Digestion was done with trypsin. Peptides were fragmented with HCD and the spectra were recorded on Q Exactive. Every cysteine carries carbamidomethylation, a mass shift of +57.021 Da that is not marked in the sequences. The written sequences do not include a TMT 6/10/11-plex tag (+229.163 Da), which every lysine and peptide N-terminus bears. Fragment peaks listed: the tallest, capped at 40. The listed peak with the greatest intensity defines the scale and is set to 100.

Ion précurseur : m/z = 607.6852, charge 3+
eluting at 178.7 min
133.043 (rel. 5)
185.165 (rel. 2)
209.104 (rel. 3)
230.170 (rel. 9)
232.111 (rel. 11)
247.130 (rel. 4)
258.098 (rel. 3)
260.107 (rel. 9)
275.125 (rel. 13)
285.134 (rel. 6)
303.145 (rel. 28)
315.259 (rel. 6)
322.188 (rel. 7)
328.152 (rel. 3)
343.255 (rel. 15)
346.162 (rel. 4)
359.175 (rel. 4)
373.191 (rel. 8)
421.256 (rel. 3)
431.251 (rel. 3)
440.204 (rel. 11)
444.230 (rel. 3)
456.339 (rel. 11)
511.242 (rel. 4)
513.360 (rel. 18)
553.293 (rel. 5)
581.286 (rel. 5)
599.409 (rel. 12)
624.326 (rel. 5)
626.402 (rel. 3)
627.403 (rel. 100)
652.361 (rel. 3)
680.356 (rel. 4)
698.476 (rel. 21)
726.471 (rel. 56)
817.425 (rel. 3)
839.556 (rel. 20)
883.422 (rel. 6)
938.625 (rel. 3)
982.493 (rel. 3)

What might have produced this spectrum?
LLGNVLVCVLAHHF (0.99)

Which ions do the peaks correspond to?
133.043 imm. C(cam); 209.104 int AH; 230.170 intact tag; 232.111 int VC-CO; 247.130 int HH-CO; 260.107 int VC; 275.125 int HH; 285.134 y2-H2O; 303.145 y2; 315.259 a1; 322.188 int LAH; 343.255 b1; 346.162 int AHH; 359.175 int VCV; 373.191 int LVC; 421.256 int VLAH; 440.204 y3; 444.230 int CVLA; 456.339 b2; 511.242 y4; 513.360 b3; 599.409 a4; 624.326 y5; 627.403 b4; 698.476 a5; 726.471 b5; 839.556 b6; 883.422 y7; 938.625 b7; 982.493 y8

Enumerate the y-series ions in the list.
y2, y3, y4, y5, y7 and y8.

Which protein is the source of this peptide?
Hemoglobin subunit beta (HBB, P68871), residues 106 to 119.

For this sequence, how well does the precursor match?
The calculated m/z comes out at 607.6851, for an error of +0.2 ppm.

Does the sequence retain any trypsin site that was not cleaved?
No missed cleavages.